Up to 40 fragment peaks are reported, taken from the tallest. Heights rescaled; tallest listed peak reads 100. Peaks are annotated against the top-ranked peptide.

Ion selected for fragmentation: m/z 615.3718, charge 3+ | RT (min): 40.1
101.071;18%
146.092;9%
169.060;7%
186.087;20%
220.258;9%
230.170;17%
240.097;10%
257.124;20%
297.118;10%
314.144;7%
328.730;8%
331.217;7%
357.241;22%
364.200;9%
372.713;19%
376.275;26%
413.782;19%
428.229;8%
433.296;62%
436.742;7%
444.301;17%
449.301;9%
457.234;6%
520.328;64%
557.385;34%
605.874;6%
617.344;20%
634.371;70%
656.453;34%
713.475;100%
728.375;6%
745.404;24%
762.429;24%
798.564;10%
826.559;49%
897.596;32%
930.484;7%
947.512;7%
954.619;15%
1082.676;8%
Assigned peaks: {"immonium Q": 101.071, "int(GQ)": 186.087, "whole tag": 230.170, "int(QQ)": 257.124, "int(GQQ)": 314.144, "b1": 331.217, "y5-H2O++": 372.713, "y1": 376.275, "y2": 433.296, "y6-H2O++": 436.742, "b2": 444.301, "y3": 520.328, "b3": 557.385, "y4-NH3": 617.344, "y4": 634.371, "b4": 656.453, "b5": 713.475, "y5-NH3": 745.404, "y5": 762.429, "a6": 798.564, "b6": 826.559, "b7": 897.596, "y7-NH3": 930.484, "y7": 947.512, "b8": 954.619, "b9": 1082.676}
Match: [TMT6plex]-TILVGLAGQQNSGK[TMT6plex] [very high]
Modifications: a TMT 6/10/11-plex tag on the N-terminus and a TMT 6/10/11-plex tag on K14 | Calculated mass: 1843.0933 Da | Precursor error: +0.2 ppm | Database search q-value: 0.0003 | Taxon: Oceanidesulfovibrio marinus | Order not fixed by the main ion series: none

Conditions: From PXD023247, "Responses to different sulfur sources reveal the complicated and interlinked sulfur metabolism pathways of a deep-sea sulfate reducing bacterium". Derived from Oceanidesulfovibrio marinus. Sample details: run type: fraction series; strain: CS1; material: cells. The proteins were cleaved with trypsin. Instrument: Q Exactive Plus (fragmentation by HCD).